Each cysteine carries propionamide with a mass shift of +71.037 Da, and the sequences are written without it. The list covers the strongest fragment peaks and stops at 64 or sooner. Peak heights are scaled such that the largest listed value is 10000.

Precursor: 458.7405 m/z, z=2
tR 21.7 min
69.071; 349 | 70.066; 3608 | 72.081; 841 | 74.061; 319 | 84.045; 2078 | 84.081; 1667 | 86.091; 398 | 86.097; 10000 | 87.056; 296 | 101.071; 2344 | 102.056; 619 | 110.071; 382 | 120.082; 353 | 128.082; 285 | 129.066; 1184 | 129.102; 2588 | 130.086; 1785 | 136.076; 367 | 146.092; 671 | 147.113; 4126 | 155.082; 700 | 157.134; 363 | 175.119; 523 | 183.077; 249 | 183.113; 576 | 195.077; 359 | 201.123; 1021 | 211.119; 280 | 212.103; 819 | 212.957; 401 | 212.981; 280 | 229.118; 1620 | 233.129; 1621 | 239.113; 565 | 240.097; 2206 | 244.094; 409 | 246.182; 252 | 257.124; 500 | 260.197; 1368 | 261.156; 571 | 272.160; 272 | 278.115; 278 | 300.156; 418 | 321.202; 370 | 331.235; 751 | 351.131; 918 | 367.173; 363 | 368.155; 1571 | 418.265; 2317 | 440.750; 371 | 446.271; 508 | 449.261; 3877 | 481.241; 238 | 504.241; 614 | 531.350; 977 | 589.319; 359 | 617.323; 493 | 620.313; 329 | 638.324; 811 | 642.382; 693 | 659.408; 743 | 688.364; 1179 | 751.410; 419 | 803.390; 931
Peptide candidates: {"IDALNENK": "confident, 99%"}
Mods: none
Mass error: +0.3 ppm
Matched intensity: 44%
Bonds covered: 6 of 7
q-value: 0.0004
Measured neutral mass: 915.466 Da
Residues the ladder does not order: N5-E6
Peak annotations:
84.05  immonium E-H2O
84.08  immonium K-NH3
86.10  immonium L/I
87.06  immonium N
102.06  immonium E
129.10  y1-H2O
130.09  y1-NH3
147.11  y1
201.12  a2
229.12  b2
261.16  y2
272.16  a3
300.16  b3
504.24  y4
617.32  y5
688.36  y6
803.39  y7
Likely co-fragmented peptide: QQQLSALK, charge 2, m/z 458.27; its peaks: b2 257.12, y2 260.20, y3 331.24, y4 418.27, y5 531.35, y6 659.41

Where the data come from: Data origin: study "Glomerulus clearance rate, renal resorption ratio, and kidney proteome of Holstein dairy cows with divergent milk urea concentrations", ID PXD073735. The sample under study is from Bos taurus. Proteins were proteolysed with trypsin. Instrument = Q Exactive HF.